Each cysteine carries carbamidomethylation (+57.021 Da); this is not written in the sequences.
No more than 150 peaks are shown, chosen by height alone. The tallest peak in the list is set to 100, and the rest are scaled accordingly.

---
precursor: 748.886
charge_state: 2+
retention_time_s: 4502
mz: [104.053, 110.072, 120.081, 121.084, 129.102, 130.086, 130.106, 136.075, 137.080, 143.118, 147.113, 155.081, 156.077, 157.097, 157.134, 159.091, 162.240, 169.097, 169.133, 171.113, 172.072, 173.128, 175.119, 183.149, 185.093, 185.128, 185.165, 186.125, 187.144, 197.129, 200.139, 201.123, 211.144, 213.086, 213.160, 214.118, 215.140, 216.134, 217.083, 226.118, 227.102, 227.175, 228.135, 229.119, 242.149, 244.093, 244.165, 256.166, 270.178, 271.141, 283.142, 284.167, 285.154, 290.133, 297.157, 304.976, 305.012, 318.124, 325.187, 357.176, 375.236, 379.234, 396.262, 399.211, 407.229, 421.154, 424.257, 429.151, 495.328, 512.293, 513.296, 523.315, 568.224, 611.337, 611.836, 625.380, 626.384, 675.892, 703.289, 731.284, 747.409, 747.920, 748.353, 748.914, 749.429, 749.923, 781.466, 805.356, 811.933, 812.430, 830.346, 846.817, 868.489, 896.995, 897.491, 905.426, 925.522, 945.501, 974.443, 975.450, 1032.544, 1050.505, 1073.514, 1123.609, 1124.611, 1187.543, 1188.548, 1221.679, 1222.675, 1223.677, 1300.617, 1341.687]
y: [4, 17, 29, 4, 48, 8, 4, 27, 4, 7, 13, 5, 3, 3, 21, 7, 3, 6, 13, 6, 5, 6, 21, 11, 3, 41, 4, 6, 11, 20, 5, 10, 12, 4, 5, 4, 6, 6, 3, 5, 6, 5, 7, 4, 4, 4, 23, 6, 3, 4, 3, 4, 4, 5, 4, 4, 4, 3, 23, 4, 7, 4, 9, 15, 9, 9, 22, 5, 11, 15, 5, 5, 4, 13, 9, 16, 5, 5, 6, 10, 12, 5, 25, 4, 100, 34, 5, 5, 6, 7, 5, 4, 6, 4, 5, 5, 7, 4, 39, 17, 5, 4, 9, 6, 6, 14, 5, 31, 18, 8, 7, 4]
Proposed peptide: VPLNVPYCFYPK
P(correct): 99%
PTMs: only the fixed ones
Elemental formula: C73H105N15O17S
Calculated monoisotopic mass: 1495.7534 Da
Observed mass: 1495.757 Da
Ion assignments:
* 129.10 = y1-H2O
* 974.44 = y7
* 120.08 = Imm-F
* 136.08 = Imm-Y
* 325.19 = PLN internal
* 244.17 = y2
* 424.26 = b4
* 197.13 = b2
* 975.45 = y7 iso1
* 1187.54 = y9
* 147.11 = y1
* 169.13 = a2
* 495.33 = a5
* 731.28 = PYCFY internal
* 1073.51 = y8
* 407.23 = y3
* 421.15 = PYC internal
* 396.26 = a4
* 130.09 = y1-NH3
* 523.32 = b5
* 1188.55 = y9 iso1
* 121.08 = Imm-F iso1
* 568.22 = PYCF internal
* 130.11 = y1-H2O iso1
* 137.08 = Imm-Y iso1

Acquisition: The sample was digested using trypsin. How were the spectra acquired? On Q Exactive HF-X, using HCD.